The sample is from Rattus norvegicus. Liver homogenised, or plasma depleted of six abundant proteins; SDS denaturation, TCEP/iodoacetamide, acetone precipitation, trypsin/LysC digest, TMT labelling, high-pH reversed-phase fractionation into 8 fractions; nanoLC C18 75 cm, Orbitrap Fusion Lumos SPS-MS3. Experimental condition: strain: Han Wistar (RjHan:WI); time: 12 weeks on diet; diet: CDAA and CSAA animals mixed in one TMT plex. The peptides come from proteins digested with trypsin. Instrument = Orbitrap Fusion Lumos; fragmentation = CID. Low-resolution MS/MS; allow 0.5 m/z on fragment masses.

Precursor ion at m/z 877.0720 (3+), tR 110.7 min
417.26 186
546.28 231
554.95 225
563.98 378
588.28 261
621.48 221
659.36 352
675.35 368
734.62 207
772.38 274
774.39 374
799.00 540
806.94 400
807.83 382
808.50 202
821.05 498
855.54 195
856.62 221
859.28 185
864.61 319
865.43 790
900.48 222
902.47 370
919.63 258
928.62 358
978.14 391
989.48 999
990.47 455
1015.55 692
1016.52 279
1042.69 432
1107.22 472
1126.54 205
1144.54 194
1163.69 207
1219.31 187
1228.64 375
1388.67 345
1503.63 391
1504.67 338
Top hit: [+229.1629]-QTEALQDEEDDHSQVEELER
Confidence: 0.99
Molecular formula: C104[13C]4H170N29[15N]O46
Monoisotopic mass: 2628.1990 Da
Precursor error: -1.8 ppm
Cleavages seen: 15 of 19
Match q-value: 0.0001
Source protein: Pyridoxal-dependent decarboxylase domain-containing protein 1 (Pdxdc1, A0A1W2Q6L1)
Species: Rattus norvegicus
Residues the ladder does not order: Q1-E3, E9-D10, E19-R20
Peaks accounted for:
| m/z | ion |
|---|---|
| 417.26 | y3+ |
| 546.28 | y4+ |
| 675.35 | y5+ |
| 774.39 | y6+ |
| 902.47 | y7+ |
| 989.48 | y8+ |
| 1126.54 | y9+ |
| 563.98 | y9++ |
| 621.48 | y10++ |
| 865.43 | y14++ |
| 588.28 | b3+ |
| 659.36 | b4+ |
| 772.38 | b5+ |
| 900.48 | b6+ |
| 1015.55 | b7+ |
| 1144.54 | b8+ |
| 1388.67 | b10+ |
| 1503.63 | b11+ |
| 821.05 | b12++ |
| 864.61 | b13++ |
| 928.62 | b14++ |
| 978.14 | b15++ |
| 1042.69 | b16++ |
| 1107.22 | b17++ |
| 1163.69 | b18++ |
| 855.54 | b13-H2O++ |
| 919.63 | b14-H2O++ |
| 1219.31 | b19-H2O++ |
| 990.47 | y8+ M+1 |
| 1016.52 | b7+ M+1 |
| 1504.67 | b11+ M+1 |